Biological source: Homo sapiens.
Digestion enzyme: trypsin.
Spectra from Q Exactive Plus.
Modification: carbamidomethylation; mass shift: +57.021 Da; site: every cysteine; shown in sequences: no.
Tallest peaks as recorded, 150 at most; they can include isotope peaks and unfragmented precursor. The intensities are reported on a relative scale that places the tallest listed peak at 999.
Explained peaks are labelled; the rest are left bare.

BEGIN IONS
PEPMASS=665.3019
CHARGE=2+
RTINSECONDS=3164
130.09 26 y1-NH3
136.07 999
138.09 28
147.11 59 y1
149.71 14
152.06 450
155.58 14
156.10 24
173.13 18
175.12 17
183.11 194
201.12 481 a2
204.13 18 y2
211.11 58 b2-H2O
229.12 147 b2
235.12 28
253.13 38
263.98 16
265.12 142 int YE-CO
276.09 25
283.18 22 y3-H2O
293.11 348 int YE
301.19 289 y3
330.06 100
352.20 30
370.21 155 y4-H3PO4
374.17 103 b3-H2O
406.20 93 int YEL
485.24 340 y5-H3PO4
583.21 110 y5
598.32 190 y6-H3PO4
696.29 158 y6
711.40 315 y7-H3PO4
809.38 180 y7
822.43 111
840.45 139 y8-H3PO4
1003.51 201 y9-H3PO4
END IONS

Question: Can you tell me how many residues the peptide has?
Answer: Residue count: 11.

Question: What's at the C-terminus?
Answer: Lysine [K].

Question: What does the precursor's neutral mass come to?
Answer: A neutral mass of 1328.589 Da follows from (m/z − 1.00728) × 2.

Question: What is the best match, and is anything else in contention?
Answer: EVYELLDS(+79.97)PGK 0.99

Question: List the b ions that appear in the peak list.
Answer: b2.

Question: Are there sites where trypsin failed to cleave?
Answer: No site was missed.